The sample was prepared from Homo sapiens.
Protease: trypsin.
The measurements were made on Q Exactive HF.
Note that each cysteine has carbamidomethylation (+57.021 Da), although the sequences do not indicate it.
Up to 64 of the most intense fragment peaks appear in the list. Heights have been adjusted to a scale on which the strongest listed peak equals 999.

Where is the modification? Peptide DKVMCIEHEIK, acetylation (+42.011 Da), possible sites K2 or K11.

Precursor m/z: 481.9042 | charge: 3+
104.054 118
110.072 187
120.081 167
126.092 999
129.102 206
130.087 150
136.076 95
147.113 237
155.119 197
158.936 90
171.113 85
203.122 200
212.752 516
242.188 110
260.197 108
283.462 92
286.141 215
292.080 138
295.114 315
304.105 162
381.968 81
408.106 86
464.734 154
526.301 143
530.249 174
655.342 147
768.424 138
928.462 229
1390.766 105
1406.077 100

Localization to K2 is in line with y1 at 147.113, b2 at 286.141 and y7 at 928.462; localization to K11 is not. The site is K2, and the peptide is written DK(ac)VMCIEHEIK.

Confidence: 98%
Identified fragments: 104.054 immonium M | 110.072 immonium H | 126.092 immonium K(ac)-NH3 | 129.102 y1-H2O | 130.087 y1-NH3 | 147.113 y1 | 242.188 y2-H2O | 260.197 y2 | 286.141 b2 | 464.734 y7^2 | 526.301 y4 | 530.249 y8^2 | 655.342 y5 | 768.424 y6 | 928.462 y7